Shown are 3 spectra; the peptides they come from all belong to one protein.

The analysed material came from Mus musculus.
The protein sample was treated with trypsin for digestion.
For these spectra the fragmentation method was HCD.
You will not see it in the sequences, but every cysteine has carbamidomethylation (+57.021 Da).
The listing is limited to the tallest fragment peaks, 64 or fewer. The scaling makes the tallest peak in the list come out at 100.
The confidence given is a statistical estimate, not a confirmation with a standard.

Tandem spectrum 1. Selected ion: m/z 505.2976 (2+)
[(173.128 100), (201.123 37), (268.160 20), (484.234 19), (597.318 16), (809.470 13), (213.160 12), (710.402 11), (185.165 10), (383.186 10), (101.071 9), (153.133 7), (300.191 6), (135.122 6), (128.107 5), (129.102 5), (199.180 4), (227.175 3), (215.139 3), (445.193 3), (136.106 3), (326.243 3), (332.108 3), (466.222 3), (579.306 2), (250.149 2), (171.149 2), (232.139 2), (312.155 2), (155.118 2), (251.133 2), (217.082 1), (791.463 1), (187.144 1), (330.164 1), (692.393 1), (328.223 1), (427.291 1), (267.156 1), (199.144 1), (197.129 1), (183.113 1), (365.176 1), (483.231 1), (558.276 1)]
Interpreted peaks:
135.122: y1-H2O
136.106: y1-NH3
153.133: y1
171.149: int(VV-CO)
173.128: a2
183.113: b2-H2O
185.165: int(VL-CO)
187.144: int(LT-CO)
197.129: int(LT-H2O)
199.144: int(VV)
199.180: int(LL-CO)
201.123: b2
213.160: int(VL)
215.139: int(LT)
217.082: int(TD)
227.175: int(LL)
250.149: y2-H2O
251.133: y2-NH3
268.160: y2
300.191: b3
312.155: int(LTD-H2O)
326.243: int(VLL)
328.223: int(LLT)
330.164: int(LTD)
332.108: int(TDD)
365.176: y3-H2O
383.186: y3
427.291: int(VLLT)
445.193: int(LTDD)
466.222: y4-H2O
484.234: y4
579.306: y5-H2O
597.318: y5
692.393: y6-H2O
710.402: y6
791.463: y7-H2O
809.470: y7
Putative IDs:
- TVVLLTDDK(+6)	very high

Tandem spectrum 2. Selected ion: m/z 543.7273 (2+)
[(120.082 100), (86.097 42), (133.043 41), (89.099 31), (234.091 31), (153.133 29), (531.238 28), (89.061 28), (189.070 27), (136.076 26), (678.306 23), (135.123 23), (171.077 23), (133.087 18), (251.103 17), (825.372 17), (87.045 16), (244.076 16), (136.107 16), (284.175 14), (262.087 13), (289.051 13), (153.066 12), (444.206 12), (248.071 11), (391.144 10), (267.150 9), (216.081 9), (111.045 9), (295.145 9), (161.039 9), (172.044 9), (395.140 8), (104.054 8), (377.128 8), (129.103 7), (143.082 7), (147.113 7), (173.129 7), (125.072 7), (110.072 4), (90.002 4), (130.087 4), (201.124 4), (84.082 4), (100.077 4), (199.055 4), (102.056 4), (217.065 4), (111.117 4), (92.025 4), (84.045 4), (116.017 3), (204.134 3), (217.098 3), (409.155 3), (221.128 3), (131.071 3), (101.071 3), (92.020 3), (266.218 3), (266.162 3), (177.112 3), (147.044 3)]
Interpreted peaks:
104.054: Imm-M
120.082: Imm-F
133.043: a1
135.123: y1-H2O
136.107: y1-NH3
153.133: y1
234.091: a2
244.076: b2-H2O
248.071: int(SC)
262.087: b2
266.162: y2-H2O
267.150: y2-NH3
284.175: y2
295.145: int(FF)
377.128: int(FSC-H2O)
391.144: b3-H2O
395.140: int(FSC)
409.155: b3
444.206: y3
531.238: y4
678.306: y5
825.372: y6
Putative IDs:
- CTFFSCMK(+6)	high

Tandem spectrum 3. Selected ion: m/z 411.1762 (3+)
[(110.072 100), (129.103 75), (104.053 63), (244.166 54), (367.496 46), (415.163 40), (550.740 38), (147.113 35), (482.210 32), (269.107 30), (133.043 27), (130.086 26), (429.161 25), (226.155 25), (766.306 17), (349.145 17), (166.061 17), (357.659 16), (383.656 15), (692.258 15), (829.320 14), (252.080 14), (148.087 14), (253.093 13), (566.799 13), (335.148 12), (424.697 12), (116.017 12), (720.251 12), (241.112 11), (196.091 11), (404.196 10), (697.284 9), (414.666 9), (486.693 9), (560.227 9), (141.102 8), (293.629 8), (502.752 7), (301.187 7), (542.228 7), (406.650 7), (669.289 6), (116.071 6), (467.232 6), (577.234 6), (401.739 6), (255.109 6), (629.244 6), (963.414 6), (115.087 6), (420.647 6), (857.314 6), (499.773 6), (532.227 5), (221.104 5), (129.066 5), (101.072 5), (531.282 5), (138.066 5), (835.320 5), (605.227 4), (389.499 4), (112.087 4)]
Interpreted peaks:
101.072: Imm-Q
104.053: Imm-M
110.072: Imm-H
112.087: Imm-R-NH3
129.103: y1-H2O
130.086: y1-NH3
133.043: Imm-C(cam)
147.113: y1
226.155: y2-H2O
241.112: a2
244.166: y2
253.093: int(HD)
269.107: b2
367.496: y8 3+
404.196: y3
414.666: b6 2+
424.697: y6 2+
482.210: y7 2+
542.228: y8-NH3 2+
550.740: y8 2+
560.227: int(DRCQ)
605.227: int(RCQC)
963.414: y7
Putative IDs:
- MHDRCQCPK	very high

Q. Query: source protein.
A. Mucin-2 (Muc2, Q80Z19).